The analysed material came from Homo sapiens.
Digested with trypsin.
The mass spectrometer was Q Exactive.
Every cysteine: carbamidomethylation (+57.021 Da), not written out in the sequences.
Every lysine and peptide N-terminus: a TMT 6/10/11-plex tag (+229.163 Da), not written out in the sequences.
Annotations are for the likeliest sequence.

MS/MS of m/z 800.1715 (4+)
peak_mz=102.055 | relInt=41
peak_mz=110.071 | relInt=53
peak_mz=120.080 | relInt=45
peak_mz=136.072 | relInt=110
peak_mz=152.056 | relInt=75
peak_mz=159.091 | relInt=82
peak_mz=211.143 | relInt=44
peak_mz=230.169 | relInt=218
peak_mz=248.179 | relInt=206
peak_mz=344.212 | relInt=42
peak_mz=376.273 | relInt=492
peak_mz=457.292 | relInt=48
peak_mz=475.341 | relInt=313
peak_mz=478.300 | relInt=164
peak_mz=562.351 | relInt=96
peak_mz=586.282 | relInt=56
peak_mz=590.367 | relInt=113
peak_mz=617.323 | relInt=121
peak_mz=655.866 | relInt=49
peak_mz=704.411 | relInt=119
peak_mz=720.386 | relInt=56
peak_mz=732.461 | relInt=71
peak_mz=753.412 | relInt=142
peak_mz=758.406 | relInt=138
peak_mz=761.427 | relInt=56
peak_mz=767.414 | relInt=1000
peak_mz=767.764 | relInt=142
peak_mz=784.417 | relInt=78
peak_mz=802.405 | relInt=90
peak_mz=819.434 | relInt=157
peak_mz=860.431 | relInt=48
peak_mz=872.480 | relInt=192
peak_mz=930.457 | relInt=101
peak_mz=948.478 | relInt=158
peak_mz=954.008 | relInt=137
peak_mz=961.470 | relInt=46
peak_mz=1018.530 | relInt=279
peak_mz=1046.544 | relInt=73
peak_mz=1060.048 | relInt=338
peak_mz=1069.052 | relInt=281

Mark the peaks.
[(376.27, "y(1) +K"), (475.34, "y(2) +V"), (590.37, "y(3) +D"), (704.41, "y(4) +N"), (819.43, "y(5) +D"), (948.48, "y(6) +E"), (344.21, "b(1) +N"), (457.29, "b(2) +I"), (617.32, "b(3) +C"), (860.43, "b(5) +WG"), (961.47, "b(6) +T"), (767.41, "b(9)^2 +QSK"), (872.48, "b(11)^2 +PL"), (954.01, "b(12)^2 +Y"), (1018.53, "b(13)^2 +E"), (1069.05, "b(14)^2 +T"), (802.41, "y(5)-NH3"), (930.46, "y(6)-H2O"), (758.41, "b(9)-H2O^2"), (1060.05, "b(14)-H2O^2"), (211.14, "internal PL"), (102.06, "imm. E"), (159.09, "imm. W"), (230.17, "tag ion")]

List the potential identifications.
NICWGTQSKPLYETIEDNDVK (confidence 0.99)

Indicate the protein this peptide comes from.
Large ribosomal subunit protein mL65 (MRPS30, Q9NP92), residues 391 to 411.

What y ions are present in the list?
y1, y2, y3, y4, y5 and y6.

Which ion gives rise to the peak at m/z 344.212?
The signal at m/z 344.212 is annotated b(1): the first residue (N), charge 1+.